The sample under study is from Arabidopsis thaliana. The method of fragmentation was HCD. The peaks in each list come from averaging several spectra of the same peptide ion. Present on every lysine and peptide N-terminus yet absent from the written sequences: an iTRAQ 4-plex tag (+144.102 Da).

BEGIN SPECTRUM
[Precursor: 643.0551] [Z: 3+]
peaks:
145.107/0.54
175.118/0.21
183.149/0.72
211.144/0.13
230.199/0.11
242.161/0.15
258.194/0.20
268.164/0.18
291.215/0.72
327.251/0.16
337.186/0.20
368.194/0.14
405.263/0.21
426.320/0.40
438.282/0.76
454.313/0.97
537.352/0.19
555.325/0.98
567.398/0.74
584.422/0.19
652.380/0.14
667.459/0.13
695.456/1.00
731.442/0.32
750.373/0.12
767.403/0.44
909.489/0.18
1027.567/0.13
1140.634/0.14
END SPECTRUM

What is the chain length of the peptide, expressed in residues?
Length: 15 residues.

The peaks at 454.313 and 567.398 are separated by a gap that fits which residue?
The distance between the peaks is 113.085, which fits the residue mass of leucine or isoleucine (L/I), 113.084.

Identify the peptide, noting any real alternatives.
1) PLVLQIPIGAEDVFK [99%]

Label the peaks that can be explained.
intact tag at 145.107; int(IP-CO) at 183.149; int(IP) at 211.144; b1+ at 242.161; int(PIG) at 268.164; y1+ at 291.215; a2+ at 327.251; a3+ at 426.320; y2+ at 438.282; b3+ at 454.313; y3+ at 537.352; b4+ at 567.398; y4+ at 652.380; a5+ at 667.459; b5+ at 695.456

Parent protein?
Elongation factor G, chloroplastic (CPEFG, Q9SI75), residues 245 to 259.